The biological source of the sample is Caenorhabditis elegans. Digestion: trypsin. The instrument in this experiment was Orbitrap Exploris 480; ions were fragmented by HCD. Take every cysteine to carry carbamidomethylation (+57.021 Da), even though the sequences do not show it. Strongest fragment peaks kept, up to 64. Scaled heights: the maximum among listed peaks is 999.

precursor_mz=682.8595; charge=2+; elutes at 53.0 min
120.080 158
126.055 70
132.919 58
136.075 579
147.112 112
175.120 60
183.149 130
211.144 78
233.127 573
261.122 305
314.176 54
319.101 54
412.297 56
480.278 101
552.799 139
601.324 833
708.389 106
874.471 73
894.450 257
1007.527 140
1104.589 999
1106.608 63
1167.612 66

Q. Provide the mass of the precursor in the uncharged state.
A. 1363.704 Da, which is the difference m/z − 1.00728 multiplied by 2.

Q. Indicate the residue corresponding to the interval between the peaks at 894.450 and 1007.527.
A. They sit 113.077 apart, and that matches leucine or isoleucine (L/I) (residue mass 113.084).

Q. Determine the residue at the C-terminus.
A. That is lysine (K).

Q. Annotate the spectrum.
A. 147.112 -> y1, 480.278 -> y4, 708.389 -> y6, 894.450 -> y8, 1007.527 -> y9, 1104.589 -> y10, 552.799 -> y10²⁺, 601.324 -> y11²⁺, 261.122 -> b2, 233.127 -> a2, 183.149 -> internal PI-CO, 211.144 -> internal PI, 120.080 -> imm(F), 136.075 -> imm(Y)

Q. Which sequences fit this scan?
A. YPPIADIDSFVK - confident

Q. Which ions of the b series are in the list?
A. b2.

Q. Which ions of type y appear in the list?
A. y1, y4, y6, y8, y9, y10 and y11.

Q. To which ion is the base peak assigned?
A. At m/z 1104.589 the ion is y10, which denotes the last 10 residues (PIADIDSFVK), charge 1+.

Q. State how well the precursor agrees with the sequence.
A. Since the calculated m/z is 682.8585, the error works out to +1.5 ppm.